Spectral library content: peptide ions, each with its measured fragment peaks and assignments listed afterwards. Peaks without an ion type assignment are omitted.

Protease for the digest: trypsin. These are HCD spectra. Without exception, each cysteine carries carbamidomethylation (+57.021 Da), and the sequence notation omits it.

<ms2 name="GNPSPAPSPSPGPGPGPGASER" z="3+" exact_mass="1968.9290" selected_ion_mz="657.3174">
<MZ>155.045 155.081 157.097 167.081 169.097 172.072 175.119 185.092 212.103 269.125 308.656 309.156 339.129 339.166 353.182 356.157 369.177 385.693 462.730 491.240 493.241 507.219 519.254 524.246 530.762 537.266 539.767 583.284 616.304 631.810 651.313 673.326 675.329 708.330 714.846 723.852 759.373 770.379 798.893 807.896 827.399 874.404 875.409 892.414 899.937 924.452 981.474 1046.490 1078.526 1200.565 1262.615</MZ>
<y>44 185 178 102 96 99 84 346 47 50 98 161 131 46 200 277 64 385 543 108 43 98 153 212 41 88 999 55 327 251 74 191 102 83 76 518 51 456 56 311 227 50 53 141 44 226 217 111 170 69 46</y>
<assignment>"b2-NH3" "PG internal" "PS-CO internal" "PS-H2O internal" "PA internal" "b2" "y1" "PS internal" "NP internal" "b3" "y6++" "PGPG internal" "b4-NH3" "PSPG internal" "PSPA internal" "b4" "PSPS internal" "y8++" "y10++" "y11++" "PSPGPG internal" "b6-NH3" "y5" "b6" "y12-H2O++" "PSPAPS internal" "y12++" "y13++" "y6" "y14++" "parent-H2O+++" "y7" "y15++" "b8" "y16-H2O++" "y16++" "y17++" "y8" "y18-H2O++" "y18++" "y9" "b10-H2O" "b10-H2O isotope" "b10" "y20++" "y10" "y11" "b12" "y12" "b14" "y14"</assignment>
</ms2>
Assignment confidence: secure